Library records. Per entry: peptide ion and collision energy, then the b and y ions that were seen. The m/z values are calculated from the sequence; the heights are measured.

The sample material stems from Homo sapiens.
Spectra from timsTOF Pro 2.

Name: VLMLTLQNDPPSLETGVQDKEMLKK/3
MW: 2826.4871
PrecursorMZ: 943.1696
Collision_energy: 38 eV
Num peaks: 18
344.200 20 b3
457.284 17 b4
519.332 77 y4
558.332 64 b5
671.416 15 b6
776.470 70 y6
799.475 95 b7
891.497 98 y7
900.482 67 y16^2
957.996 97 y17^2
1015.017 73 y18^2
1028.544 33 b9
1079.046 15 y19^2
1135.589 32 y20^2
1186.112 79 y21^2
1242.654 100 y22^2
1308.175 33 y23^2
1309.682 39 b12

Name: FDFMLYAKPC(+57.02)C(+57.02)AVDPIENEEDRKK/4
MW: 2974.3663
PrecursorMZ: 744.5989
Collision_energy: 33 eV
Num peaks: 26
263.103 62 b2
410.171 63 b3
431.309 86 y3
459.736 61 y7^2
541.212 58 b4
546.336 57 y4
557.276 49 b9^2
580.799 55 y9^2
629.325 100 y10^2
654.296 29 b5
675.378 54 y5
686.839 15 y11^2
736.373 30 y12^2
771.892 12 y13^2
804.421 27 y6
888.396 36 b7
908.399 69 b15^2
918.464 13 y7
980.449 65 y16^2
1044.496 26 y17^2
1047.506 27 y8
1161.546 74 y19^2
1257.643 32 y10
1283.609 13 y21^2
1372.670 31 y11
1433.605 26 b11

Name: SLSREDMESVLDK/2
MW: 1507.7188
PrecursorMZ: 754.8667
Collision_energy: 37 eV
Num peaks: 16
262.140 49 y2
375.224 100 y3
444.257 48 b4
474.292 33 y4
561.324 29 y5
688.326 34 b6
690.367 49 y6
819.367 17 b7
821.407 32 y7
936.434 35 y8
948.409 62 b8
1035.441 12 b9
1134.510 82 b10
1221.578 29 y10
1247.594 85 b11
1362.621 41 b12

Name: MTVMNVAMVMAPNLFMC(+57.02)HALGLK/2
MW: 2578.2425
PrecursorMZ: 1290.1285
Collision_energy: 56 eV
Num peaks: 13
332.164 26 b3
430.302 16 y4
501.340 100 y5
638.398 36 y6
676.316 45 b6
747.353 34 b7
798.429 12 y7
878.393 49 b8
977.462 34 b9
1076.538 26 y9
1179.539 24 b11
1400.718 12 y12
1471.755 12 y13

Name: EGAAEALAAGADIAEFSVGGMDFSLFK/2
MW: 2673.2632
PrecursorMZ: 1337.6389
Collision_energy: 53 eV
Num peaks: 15
494.297 67 y4
529.225 73 b6
642.309 98 b7
713.346 84 b8
756.393 66 y6
784.384 77 b9
841.405 100 b10
912.442 19 b11
1001.476 91 y9
1027.469 66 b12
1187.577 36 y11
1340.633 97 b15
1463.688 17 y13
1487.701 34 b16
1534.725 38 y14

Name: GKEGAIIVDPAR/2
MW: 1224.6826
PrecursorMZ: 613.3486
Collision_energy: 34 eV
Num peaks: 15
315.166 49 b3
343.209 100 y3
372.188 10 b4
443.225 26 b5
458.236 58 y4
556.309 51 b6
557.304 29 y5
669.393 25 b7
670.388 99 y6
768.461 9 b8
783.472 20 y7
883.488 30 b9
911.531 10 y9
980.541 23 b10
1040.573 21 y10

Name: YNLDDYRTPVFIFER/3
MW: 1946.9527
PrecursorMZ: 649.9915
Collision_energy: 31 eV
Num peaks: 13
278.114 19 b2
304.162 23 y2
451.230 43 y3
564.314 33 y4
582.830 64 y9^2
621.251 11 b5
664.362 39 y10^2
711.382 100 y5
721.875 40 y11^2
779.388 48 y12^2
810.451 23 y6
835.930 93 y13^2
892.952 30 y14^2